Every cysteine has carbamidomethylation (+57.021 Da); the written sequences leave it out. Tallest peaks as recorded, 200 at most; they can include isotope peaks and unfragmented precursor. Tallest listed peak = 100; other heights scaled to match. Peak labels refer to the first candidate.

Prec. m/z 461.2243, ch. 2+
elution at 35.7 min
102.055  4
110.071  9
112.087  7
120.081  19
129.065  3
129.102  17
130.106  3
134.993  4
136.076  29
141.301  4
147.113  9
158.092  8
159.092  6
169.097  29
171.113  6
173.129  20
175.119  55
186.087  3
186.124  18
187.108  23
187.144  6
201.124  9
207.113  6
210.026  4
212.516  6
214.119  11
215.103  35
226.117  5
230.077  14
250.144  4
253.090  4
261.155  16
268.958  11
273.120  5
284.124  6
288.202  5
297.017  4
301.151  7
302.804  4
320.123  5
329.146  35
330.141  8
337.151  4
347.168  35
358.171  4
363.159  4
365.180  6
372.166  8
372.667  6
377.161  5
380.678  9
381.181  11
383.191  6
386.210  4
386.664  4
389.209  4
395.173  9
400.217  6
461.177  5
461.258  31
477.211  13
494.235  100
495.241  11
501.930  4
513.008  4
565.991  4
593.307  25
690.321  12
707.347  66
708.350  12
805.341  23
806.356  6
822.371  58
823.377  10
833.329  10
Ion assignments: 494.235 y4 | 707.347 y6 | 822.371 y7 | 175.119 y1 | 215.103 b2 | 329.146 b3 | 347.168 y3 | 593.307 y5 | 187.108 a2 | 805.341 y7-NH3 | 120.081 immonium F | 186.124 int. NV-CO | 230.077 int. DN | 477.211 y4-NH3 | 708.350 y6 isotope | 690.321 y6-NH3 | 495.241 y4 isotope | 214.119 int. NV | 823.377 y7 isotope | 158.092 y1-NH3 | 330.141 y3-NH3 | 112.087 immonium R-NH3 | 301.151 a3 | 320.123 int. FGD | 273.120 y2-NH3
Assignment: VDNVFGDR - very strong
Modified residues: none
Elemental formula: C39H60N12O14
Precursor error: -1.2 ppm
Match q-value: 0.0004
Order not shown by the fragments: G6-D7

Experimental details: Digest: trypsin.